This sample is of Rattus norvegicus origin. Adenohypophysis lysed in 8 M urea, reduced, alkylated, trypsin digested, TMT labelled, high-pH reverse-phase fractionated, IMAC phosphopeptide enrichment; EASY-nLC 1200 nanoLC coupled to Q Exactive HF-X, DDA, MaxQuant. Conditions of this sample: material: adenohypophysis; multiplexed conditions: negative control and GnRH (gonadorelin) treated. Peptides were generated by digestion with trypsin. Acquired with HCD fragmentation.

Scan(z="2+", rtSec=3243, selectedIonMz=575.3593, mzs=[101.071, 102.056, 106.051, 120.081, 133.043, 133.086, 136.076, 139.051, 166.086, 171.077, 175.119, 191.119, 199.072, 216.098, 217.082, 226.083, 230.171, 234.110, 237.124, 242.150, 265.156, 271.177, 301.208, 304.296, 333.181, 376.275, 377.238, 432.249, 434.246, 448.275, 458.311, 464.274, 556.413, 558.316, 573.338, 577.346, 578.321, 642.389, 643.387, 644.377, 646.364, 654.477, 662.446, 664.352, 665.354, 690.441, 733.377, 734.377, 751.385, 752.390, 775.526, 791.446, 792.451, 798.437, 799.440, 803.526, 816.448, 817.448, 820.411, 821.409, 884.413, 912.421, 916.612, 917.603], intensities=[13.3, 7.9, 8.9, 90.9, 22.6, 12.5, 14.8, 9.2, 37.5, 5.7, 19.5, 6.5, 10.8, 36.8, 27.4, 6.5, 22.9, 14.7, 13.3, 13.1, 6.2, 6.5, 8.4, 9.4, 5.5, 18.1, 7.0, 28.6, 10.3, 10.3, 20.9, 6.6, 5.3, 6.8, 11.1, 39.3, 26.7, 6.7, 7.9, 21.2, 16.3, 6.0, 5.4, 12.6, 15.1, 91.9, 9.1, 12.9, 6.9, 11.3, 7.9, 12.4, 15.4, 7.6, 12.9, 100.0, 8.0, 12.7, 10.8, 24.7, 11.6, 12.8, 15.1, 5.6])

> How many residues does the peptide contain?
Length: 8 residues.

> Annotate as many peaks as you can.
y1 +S: 106.051
y2 +Q: 234.110
b1 +[TMT6plex]-F: 377.238
b2 +S: 464.274
b4 +LL: 690.441
b5 +L: 803.526
b6 +I: 916.612
y2-H2O: 216.098
y2-NH3: 217.082
a4: 662.446
a5: 775.526
imm(Q): 101.071
imm(F): 120.081
intact tag: 230.171

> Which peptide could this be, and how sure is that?
[TMT6plex]-FSLLLIQS
Assignment confidence: 99%

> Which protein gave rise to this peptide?
Somatotropin (Gh1, P01244), residues 103 to 110.